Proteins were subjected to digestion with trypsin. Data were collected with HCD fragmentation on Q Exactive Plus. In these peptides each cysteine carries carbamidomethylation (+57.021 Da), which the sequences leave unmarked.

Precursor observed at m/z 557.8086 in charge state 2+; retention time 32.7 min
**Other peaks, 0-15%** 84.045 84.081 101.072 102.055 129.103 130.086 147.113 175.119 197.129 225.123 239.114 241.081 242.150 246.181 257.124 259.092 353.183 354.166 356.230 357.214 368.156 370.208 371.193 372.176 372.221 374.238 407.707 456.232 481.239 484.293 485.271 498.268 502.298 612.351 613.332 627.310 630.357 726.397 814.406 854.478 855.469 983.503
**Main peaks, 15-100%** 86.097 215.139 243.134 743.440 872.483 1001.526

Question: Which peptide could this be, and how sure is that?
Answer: IEELQQQVK
Probability: 99%
Could also be: -

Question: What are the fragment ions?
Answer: 147.11 = y1, 246.18 = y2, 374.24 = y3, 502.30 = y4, 630.36 = y5, 743.44 = y6, 372.22 = y6(2+), 872.48 = y7, 1001.53 = y8, 243.13 = b2, 372.18 = b3, 129.10 = y1-18, 130.09 = y1-17, 356.23 = y3-18, 357.21 = y3-17, 485.27 = y4-17, 613.33 = y5-17, 854.48 = y7-18, 225.12 = b2-18, 354.17 = b3-18, 215.14 = a2, 241.08 = int. EE-18, 242.15 = int. LQ, 257.12 = int. QQ, 259.09 = int. EE, 353.18 = int. ELQ-18, 370.21 = int. LQQ, 371.19 = int. ELQ, 498.27 = int. LQQQ, 84.05 = immonium E-18, 84.08 = immonium K-17, 86.10 = immonium L/I, 101.07 = immonium Q, 102.06 = immonium E

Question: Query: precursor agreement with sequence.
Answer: Calculation gives m/z 557.8088, hence an error of -0.3 ppm.

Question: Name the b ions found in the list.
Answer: b2 and b3.

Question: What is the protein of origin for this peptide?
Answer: Axoneme-associated protein GASP-180 (GL50803_0061565, A0A644EY22, Giardia intestinalis), residues 606 to 614; the same sequence is also encoded elsewhere (other genes: 1).

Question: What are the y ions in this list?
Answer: y1, y2, y3, y4, y5, y6, y7 and y8.